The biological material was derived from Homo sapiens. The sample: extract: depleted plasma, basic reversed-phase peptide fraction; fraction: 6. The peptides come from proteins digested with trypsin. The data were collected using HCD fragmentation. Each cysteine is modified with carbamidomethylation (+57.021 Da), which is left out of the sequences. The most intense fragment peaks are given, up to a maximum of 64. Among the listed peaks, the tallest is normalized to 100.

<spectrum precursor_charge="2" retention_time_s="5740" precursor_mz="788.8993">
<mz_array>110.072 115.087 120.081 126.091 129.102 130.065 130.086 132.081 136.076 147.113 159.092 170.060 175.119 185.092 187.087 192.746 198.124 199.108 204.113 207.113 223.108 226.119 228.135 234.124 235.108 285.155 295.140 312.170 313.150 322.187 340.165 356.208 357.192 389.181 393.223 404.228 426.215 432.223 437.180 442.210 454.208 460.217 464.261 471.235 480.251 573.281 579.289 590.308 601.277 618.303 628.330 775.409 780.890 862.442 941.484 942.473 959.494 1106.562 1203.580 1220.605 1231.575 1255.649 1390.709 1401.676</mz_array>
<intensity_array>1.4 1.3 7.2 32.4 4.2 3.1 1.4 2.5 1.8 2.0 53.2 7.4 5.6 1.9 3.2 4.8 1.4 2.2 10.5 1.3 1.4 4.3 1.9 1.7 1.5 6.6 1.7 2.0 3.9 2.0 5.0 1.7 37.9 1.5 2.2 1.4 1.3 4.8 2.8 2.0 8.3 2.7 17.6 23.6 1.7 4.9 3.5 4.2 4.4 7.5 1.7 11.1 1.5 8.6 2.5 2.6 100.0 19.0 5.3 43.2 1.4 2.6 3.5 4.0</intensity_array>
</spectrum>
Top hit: WK(ac)NFPSPVDAAFR (confidence 85%); (ac)-WKNFPSPVDAAFR (confidence 10%)
Molecular formula: C75H105N19O19
Precursor mass error: +0.4 ppm
Matched intensity: 82%
Backbone bonds with an ion: 11 of 12
From protein: Hemopexin (HPX, P02790)
Species: Homo sapiens
Peaks accounted for (top candidate):
| m/z | ion |
|---|---|
| 120.08 | imm F |
| 126.09 | imm K(ac)-NH3 |
| 159.09 | imm W |
| 175.12 | y1 |
| 185.09 | internal-PS |
| 285.16 | internal-K(ac)N |
| 322.19 | y2 |
| 340.17 | b2-NH3 |
| 357.19 | b2 |
| 393.22 | y3 |
| 432.22 | internal-K(ac)NF |
| 454.21 | b3-NH3 |
| 464.26 | y4 |
| 471.24 | b3 |
| 480.25 | y9++ |
| 579.29 | y5 |
| 590.31 | a4 |
| 601.28 | b4-NH3 |
| 618.30 | b4 |
| 775.41 | y7 |
| 862.44 | y8 |
| 941.48 | y9-H2O |
| 942.47 | y9-NH3 |
| 959.49 | y9 |
| 1106.56 | y10 |
| 1203.58 | y11-NH3 |
| 1220.61 | y11 |
| 1390.71 | y12 |